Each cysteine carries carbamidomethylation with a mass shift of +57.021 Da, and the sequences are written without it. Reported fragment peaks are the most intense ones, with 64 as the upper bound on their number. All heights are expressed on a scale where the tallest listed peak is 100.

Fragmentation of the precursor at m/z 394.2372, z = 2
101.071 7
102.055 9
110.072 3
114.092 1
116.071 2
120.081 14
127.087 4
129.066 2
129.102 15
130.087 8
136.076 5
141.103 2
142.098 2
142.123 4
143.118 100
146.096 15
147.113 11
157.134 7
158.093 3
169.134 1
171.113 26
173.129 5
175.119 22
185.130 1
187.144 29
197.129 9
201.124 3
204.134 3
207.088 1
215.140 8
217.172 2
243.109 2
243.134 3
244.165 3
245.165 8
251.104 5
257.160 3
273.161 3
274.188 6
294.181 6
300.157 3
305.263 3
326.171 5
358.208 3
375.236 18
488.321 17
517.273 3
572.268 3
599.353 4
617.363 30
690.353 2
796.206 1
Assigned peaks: {"175.119": "y1", "274.188": "y2", "375.236": "y3", "488.321": "y4", "617.363": "y5", "171.113": "b2", "300.157": "b3", "158.093": "y1-NH3", "257.160": "y2-NH3", "358.208": "y3-NH3", "599.353": "y5-H2O", "143.118": "a2", "173.129": "internal TV-CO", "187.144": "internal IT-CO", "197.129": "internal IT-H2O", "201.124": "internal TV", "215.140": "internal IT", "243.134": "internal LE", "102.055": "immonium E"}
Top hit: GLEITVR 95%
Modified residues: none
Formula: C34H62N10O11
Precursor error: -0.1 ppm
Matched intensity: 66%
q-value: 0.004
Protein: Outer membrane lipoprotein (H16_A3177, Q0K6W9)
Protein's organism: Cupriavidus necator

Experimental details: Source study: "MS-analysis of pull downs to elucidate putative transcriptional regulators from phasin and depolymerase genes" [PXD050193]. Sample from Cupriavidus necator H16. Sample conditions: strain: Re2058/pCB113 (derived from H16); material: promoter pull-down eluate from crude protein extract; medium: mineral salts medium with canola oil and urea; treatment: promoter DNA pull-down. Protein digestion was performed with trypsin. The instrument in this experiment was Q Exactive HF. Fragments with a clear isotope pattern were recalculated as singly charged ions.